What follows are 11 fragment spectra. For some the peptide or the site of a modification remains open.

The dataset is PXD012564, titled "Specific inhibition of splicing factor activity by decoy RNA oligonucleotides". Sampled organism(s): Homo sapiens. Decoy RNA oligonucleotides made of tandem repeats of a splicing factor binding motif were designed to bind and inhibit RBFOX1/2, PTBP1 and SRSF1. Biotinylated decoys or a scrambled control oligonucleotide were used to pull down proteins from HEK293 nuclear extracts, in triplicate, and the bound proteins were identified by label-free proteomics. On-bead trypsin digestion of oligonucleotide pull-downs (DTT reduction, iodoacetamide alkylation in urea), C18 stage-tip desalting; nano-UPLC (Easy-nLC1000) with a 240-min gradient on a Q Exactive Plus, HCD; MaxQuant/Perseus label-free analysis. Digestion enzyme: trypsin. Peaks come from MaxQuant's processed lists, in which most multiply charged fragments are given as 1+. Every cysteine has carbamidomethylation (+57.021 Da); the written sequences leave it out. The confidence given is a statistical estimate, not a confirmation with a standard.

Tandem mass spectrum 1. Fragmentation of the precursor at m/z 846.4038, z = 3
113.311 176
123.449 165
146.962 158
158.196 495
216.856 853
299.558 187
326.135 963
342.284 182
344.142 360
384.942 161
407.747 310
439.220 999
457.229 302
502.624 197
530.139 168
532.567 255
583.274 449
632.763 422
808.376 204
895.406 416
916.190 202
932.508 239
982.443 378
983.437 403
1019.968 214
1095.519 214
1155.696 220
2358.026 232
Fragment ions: 808.376 y8; 895.406 y9; 982.443 y10; 1095.519 y11; 344.142 b3; 457.229 b4; 326.135 b3-H2O; 439.220 b4-H2O; 583.274 b6-H2O
Likeliest peptide: [Acetyl]-AETLSGLGDSGAAGAAALSSASSETGTR
ID confidence: 60%

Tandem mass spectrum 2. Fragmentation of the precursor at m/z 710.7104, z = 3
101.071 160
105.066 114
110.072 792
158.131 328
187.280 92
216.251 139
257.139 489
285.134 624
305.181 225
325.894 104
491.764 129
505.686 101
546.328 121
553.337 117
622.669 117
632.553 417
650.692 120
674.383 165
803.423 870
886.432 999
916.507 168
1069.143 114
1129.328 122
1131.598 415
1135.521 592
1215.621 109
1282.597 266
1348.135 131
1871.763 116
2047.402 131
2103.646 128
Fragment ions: 305.181 y3; 546.328 y5; 674.383 y6; 803.423 y7; 916.507 y8; 1131.598 y10; 257.139 b4 2+; 886.432 b8; 101.071 Imm-Q
Likeliest peptide: LRENSASQISQLEQQLSAK
ID confidence: 90%

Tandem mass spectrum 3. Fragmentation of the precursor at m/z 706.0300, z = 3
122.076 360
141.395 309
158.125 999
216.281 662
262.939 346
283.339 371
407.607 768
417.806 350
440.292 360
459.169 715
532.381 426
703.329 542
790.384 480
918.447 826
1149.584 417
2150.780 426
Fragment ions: 790.384 y6; 918.447 y7; 703.329 b6
Likeliest peptide: APEYLEPLATLQENMQIR
ID confidence: 60%

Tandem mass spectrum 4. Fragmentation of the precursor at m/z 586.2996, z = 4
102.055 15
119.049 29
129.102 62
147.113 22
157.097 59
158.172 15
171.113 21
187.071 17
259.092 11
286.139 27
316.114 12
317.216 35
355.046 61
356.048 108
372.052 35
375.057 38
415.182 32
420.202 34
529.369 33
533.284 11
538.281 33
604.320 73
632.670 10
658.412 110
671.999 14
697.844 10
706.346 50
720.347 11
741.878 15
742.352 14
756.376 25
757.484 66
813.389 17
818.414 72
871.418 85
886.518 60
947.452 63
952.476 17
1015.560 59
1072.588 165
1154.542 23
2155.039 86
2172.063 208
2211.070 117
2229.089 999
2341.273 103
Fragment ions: 147.113 y1; 871.418 y14 2+; 952.476 b9; 129.102 y1-H2O; 286.139 b3-H2O; 102.055 Imm-E
Likeliest peptide: TTTLALM[Oxidation]FGLYEDLSCLLHK
ID confidence: 60%

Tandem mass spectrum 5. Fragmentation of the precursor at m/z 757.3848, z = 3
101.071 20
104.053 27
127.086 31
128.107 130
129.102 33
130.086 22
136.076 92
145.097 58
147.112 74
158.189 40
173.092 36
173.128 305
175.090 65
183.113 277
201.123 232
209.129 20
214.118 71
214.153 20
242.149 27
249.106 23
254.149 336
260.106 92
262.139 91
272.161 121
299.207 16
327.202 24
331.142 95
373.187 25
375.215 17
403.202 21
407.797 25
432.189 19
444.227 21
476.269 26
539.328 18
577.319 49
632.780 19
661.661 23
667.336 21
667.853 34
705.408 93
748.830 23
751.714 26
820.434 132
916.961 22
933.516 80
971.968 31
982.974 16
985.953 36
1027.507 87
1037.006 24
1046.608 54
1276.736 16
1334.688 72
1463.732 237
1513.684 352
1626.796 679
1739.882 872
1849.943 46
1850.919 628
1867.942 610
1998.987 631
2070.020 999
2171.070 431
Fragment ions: 147.112 y1; 262.139 y2; 476.269 y4; 577.319 y5; 705.408 y6; 820.434 y7; 933.516 y8; 1046.608 y9; 1334.688 y11; 667.853 y11 2+; 1463.732 y12; 1626.796 y13; 1739.882 y14; 1867.942 y15; 1998.987 y16; 2070.020 y17; 2171.070 y18; 201.123 b2; 272.161 b3; 403.202 b4; 129.102 y1-H2O; 130.086 y1-NH3; 1849.943 y15-H2O; 1850.919 y15-NH3; 183.113 b2-H2O; 254.149 b3-H2O; 173.128 a2; 751.714 precursor-NH3 3+; 145.097 TA-CO internal; 173.092 TA internal; 214.153 QL-CO internal; 242.149 QL internal; 260.106 MQ internal; 331.142 AMQ internal; 373.187 MQL internal; 432.189 TAMQ internal; 444.227 AMQL internal; 101.071 Imm-Q; 104.053 Imm-M; 136.076 Imm-Y
Likeliest peptide: VTAMQLYECQLIDKTTLDK
ID confidence: 99%

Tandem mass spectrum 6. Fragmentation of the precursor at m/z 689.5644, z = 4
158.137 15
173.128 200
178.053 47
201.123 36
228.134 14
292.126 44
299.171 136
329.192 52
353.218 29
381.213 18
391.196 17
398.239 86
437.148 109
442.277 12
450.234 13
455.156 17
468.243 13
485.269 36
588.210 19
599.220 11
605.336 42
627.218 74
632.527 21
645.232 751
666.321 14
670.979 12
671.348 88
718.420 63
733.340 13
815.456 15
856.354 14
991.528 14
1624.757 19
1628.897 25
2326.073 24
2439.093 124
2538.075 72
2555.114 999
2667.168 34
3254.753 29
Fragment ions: 666.321 y5; 1624.757 y13; 670.979 y16 3+; 2555.114 y20; 201.123 b2; 2538.075 y20-NH3; 173.128 a2
Likeliest peptide: SLDNEWDRDYGRPLDEQESQFR
ID confidence: 60%

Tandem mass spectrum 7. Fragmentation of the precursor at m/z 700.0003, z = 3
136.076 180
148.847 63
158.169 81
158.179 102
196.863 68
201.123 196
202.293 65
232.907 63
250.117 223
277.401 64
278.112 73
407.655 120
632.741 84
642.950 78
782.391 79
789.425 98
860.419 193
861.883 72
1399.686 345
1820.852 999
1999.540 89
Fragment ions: 278.112 b2; 1820.852 b15; 250.117 a2; 201.123 IS internal; 136.076 Imm-Y
Likeliest peptide: NYADQISRLEERESEMK
ID confidence: 60%

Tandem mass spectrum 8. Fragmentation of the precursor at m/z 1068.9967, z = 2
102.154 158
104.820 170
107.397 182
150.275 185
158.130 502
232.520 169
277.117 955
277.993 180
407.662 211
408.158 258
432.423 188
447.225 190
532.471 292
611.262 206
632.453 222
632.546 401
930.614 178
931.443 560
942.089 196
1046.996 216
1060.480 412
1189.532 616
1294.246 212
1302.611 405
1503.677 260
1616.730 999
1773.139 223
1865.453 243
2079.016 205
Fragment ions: 447.225 y4; 931.443 y8; 1189.532 y10; 1302.611 y11; 1616.730 y14; 277.117 b2; 408.158 b3; 1060.480 precursor-NH3 2+
Likeliest peptide: FEMLNAELEENQELANSR
ID confidence: 90%

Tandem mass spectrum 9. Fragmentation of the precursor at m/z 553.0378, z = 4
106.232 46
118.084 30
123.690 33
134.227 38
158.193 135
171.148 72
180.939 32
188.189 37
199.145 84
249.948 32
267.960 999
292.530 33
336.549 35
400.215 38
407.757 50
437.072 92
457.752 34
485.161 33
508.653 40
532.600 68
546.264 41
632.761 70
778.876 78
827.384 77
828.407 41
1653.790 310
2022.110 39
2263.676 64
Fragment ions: 457.752 y9 2+; 1653.790 b17; 827.384 b17 2+
Likeliest peptide: HPSTKLSM[Oxidation]VGPGSGAETPPSKK
ID confidence: 45%
Alternative assignments: VVVSGLPPSGSWQDLKDHMR isolated at M+1 (confidence 20%)

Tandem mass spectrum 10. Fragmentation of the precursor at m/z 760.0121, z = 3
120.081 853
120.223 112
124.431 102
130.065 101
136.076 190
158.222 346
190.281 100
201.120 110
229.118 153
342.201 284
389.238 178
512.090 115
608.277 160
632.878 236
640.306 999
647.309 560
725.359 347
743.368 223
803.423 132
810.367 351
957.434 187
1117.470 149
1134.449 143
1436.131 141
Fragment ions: 647.309 y5; 810.367 y6; 957.434 y7; 1117.470 y8; 229.118 b2; 342.201 b3; 120.081 Imm-F; 136.076 Imm-Y
Likeliest peptide: VELVQYWDQCFYSQEQR
ID confidence: 90%

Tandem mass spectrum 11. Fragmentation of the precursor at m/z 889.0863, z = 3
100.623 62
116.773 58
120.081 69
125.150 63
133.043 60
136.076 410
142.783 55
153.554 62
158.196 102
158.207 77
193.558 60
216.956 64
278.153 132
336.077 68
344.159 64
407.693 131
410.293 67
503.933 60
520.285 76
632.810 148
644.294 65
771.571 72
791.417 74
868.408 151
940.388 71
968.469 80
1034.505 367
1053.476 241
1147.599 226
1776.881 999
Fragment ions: 278.153 y2; 520.285 y4; 791.417 y7; 1034.505 y9; 1147.599 y10; 940.388 b9; 1053.476 b10; 644.294 b12 2+; 968.469 y17-H2O 2+; 133.043 Imm-C(cam); 136.076 Imm-Y
Likeliest peptide: TAANGHCIDIYACALDQTGLLEMK
ID confidence: 90%